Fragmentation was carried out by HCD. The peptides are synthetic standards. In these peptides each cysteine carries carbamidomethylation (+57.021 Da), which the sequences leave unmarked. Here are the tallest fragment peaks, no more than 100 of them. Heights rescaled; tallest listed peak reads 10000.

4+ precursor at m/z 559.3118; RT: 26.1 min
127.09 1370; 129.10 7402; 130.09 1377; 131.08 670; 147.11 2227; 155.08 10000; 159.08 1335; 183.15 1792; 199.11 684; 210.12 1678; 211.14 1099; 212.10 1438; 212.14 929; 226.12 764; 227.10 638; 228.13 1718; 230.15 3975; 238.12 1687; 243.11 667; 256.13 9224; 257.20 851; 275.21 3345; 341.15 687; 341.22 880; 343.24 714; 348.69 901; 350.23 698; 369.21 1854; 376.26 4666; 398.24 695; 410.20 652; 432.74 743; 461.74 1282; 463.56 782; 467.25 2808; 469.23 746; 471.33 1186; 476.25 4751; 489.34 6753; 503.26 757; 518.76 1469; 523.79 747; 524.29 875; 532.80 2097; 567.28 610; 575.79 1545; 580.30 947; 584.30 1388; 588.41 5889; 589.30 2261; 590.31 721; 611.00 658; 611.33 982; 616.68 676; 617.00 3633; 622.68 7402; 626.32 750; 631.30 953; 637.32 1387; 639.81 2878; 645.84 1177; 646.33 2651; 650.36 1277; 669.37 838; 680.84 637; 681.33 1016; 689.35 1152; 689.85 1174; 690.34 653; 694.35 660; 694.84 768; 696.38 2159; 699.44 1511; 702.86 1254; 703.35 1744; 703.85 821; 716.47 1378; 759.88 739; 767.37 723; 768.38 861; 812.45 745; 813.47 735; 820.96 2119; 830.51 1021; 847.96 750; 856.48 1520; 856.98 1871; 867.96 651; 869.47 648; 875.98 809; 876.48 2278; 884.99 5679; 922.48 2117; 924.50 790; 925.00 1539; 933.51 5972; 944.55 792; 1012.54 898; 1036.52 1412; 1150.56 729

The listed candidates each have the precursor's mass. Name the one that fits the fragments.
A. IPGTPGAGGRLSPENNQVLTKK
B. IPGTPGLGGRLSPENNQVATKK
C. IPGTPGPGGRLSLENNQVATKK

Pick A, IPGTPGAGGRLSPENNQVLTKK. Match counts for b and y ions: 20 for A, 10 for B and 10 for C.

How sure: high
Labelled peaks:
- 127.09: int. PG-28
- 129.10: y_1-18
- 130.09: y_1-17
- 131.08: int. GT-28
- 147.11: y_1
- 155.08: int. PG
- 159.08: int. GT
- 183.15: a_2
- 199.11: int. TP
- 211.14: b_2
- 212.14: int. TK-18
- 226.12: int. PGA
- 227.10: int. PE
- 228.13: int. QV
- 230.15: int. TK
- 238.12: int. PGT-18
- 243.11: int. NQ
- 256.13: int. PGT
- 257.20: y_2-18
- 275.21: y_2
- 341.15: int. PEN
- 341.22: a_4
- 343.24: int. LTK
- 350.23: y_6-17(2+)
- 369.21: b_4
- 376.26: y_3
- 410.20: int. PGTPG
- 432.74: b_10(2+)
- 471.33: y_4-18
- 489.34: y_4
- 523.79: b_12-18(2+)
- 524.29: b_12-18(2+) isotope
- 532.80: b_12(2+)
- 588.41: y_5
- 622.68: y_18(3+)
- 645.84: b_14(2+)
- 694.35: b_15-17(2+)
- 699.44: y_6-17
- 702.86: b_15(2+)
- 716.47: y_6
- 812.45: y_15-17(2+)
- 820.96: y_15(2+)
- 830.51: y_7
- 847.96: y_16-17(2+)
- 856.48: y_16(2+)
- 856.98: y_16(2+) isotope
- 875.98: y_17-18(2+)
- 876.48: y_17-17(2+)
- 884.99: y_17(2+)
- 924.50: y_18-18(2+)
- 925.00: y_18-17(2+)
- 933.51: y_18(2+)
- 944.55: y_8
- 1012.54: y_20(2+)